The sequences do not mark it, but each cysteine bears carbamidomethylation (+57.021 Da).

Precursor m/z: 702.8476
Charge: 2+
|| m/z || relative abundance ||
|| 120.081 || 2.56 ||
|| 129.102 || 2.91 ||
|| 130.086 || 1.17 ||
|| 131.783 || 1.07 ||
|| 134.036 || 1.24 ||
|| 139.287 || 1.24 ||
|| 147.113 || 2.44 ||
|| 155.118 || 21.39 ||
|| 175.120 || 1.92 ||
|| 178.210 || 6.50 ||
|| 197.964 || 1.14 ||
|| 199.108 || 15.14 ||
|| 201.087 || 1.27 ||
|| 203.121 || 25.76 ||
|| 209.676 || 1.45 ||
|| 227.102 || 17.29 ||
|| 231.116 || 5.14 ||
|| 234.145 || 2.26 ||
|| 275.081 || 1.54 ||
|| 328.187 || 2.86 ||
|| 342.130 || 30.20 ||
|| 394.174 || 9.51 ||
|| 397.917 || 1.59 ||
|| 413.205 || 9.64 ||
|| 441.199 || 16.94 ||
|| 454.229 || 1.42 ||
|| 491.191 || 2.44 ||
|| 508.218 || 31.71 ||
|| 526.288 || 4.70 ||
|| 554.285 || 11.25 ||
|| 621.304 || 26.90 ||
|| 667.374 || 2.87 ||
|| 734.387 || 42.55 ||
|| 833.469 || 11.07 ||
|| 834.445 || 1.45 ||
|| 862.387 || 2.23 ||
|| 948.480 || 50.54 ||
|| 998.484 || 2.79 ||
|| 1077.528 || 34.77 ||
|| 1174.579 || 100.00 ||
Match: VMPEDVLINCSK
Reliability: high
PTMs: only the fixed ones
Elemental formula: C59H101N15O20S2
Calculated monoisotopic mass: 1403.6789 Da
Precursor error: +1.3 ppm
Matched intensity: 85%
Cleavages seen: 9 of 11
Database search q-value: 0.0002
Residues whose order the peaks leave open: V1-M2, D5-V6
Assigned peaks:
ion	m/z
y10	1174.58
y8	948.48
y6	734.39
y9	1077.53
y4	508.22
int(PED)	342.13
y5	621.30
a2	203.12
int(PE)	227.10
int(PEDV)	441.20
int(PE-CO)	199.11
int(PEDVL)	554.29
y3	394.17
b2	231.12
y1-H2O	129.10
int(DVL)	328.19
y1	147.11
y4-NH3	491.19
y2	234.15
int(NC)	275.08
y1-NH3	130.09

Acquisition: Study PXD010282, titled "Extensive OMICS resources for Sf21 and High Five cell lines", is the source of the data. The study covers Spodoptera frugiperda and Trichoplusia ni. Experimental condition: strain: High Five; material: cells; extract: tryptic peptides, high pH reversed-phase prefractionated; method: MaxQuant Andromeda peak list, HCD FTMS. Digestion protease: trypsin. Note that fragments of known charge are reported as if singly charged.